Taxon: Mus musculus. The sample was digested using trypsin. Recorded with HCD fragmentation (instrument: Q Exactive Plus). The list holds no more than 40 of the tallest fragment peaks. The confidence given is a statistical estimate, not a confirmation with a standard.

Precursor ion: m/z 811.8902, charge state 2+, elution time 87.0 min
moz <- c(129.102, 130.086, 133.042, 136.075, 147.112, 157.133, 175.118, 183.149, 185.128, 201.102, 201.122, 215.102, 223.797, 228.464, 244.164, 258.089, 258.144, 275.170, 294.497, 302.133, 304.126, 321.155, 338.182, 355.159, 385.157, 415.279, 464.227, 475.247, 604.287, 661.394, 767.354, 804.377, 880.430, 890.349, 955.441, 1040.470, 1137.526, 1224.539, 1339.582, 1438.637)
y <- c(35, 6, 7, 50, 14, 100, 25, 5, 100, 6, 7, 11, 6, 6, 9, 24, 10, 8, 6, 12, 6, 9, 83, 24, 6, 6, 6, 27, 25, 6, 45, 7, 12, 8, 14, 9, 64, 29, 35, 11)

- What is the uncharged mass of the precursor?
  The calculation (m/z − 1.00728) × 2 returns 1621.766 Da.

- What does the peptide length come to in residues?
  Length: 14 residues.

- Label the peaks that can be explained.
    147.112 y1 +K
  275.170 y2 +Q
  475.247 y4 +AE
  604.287 y5 +E
  767.354 y6 +Y
  880.430 y7 +I
  1040.470 y8 +C[Carbamidomethyl]
  1137.526 y9 +P
  1224.539 y10 +S
  1339.582 y11 +D
  1438.637 y12 +V
  185.128 b2 +AI
  129.102 y1-H2O
  130.086 y1-NH3
  258.144 y2-NH3
  157.133 a2
  215.102 internal-VD
  258.089 internal-PC[Carbamidomethyl]
  302.133 internal-VDS
  133.042 immonium C(cam)
  136.075 immonium Y

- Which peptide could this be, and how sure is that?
  AIVDSPC[Carbamidomethyl]IYEAEQK, near certain, 99%